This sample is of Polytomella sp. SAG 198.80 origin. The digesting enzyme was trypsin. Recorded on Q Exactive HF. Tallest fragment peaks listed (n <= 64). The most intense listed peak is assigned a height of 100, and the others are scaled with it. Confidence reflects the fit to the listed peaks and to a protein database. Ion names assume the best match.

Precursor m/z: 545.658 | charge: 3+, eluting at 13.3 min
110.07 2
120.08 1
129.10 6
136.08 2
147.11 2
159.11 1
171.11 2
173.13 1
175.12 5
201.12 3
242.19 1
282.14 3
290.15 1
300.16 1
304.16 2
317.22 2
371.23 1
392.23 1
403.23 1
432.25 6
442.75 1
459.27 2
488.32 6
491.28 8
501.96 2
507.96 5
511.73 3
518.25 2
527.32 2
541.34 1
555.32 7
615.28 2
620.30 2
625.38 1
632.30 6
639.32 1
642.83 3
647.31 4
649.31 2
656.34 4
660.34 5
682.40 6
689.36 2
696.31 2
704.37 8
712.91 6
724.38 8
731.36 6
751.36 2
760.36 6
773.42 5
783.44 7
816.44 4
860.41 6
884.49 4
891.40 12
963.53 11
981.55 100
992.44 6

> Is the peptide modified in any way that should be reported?
No, nothing to report.

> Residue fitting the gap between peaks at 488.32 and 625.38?
gap=137.06; residue=histidine (H); residue mass=137.06

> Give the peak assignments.
175.12	y1 +R
488.32	y4 +TVL
625.38	y5 +H
682.40	y6 +G
783.44	y7 +T
392.23	y7++
884.49	y8 +T
442.75	y8++
981.55	y9 +P
491.28	y9++
555.32	y10++ +K
712.91	y13++ +TTL
507.96	y14+++ +P
963.53	y9-H2O
242.19	int LK
282.14	int PTT-H2O
300.16	int PTT
110.07	Imm-H

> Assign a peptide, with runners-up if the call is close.
IPTTLKPTTGHTVLR, 99%